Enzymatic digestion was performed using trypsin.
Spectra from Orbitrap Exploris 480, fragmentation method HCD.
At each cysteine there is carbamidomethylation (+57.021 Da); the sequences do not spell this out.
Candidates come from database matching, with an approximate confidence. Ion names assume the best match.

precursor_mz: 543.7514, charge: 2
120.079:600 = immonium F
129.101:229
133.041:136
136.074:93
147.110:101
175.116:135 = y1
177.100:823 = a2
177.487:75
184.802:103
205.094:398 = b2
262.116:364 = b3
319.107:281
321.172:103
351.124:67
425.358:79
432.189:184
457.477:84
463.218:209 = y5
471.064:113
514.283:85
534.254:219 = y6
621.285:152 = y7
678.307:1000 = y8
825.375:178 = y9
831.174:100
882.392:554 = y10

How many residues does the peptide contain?
Peptide length = 12 residues.

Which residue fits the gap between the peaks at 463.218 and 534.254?
It works out to 71.036, which fits alanine (A) (residue mass 71.037).

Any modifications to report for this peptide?
No reportable modification.

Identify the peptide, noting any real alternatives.
#1 GFGFGSASGGSR	near certain, 99%

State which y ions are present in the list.
y1, y5, y6, y7, y8, y9 and y10.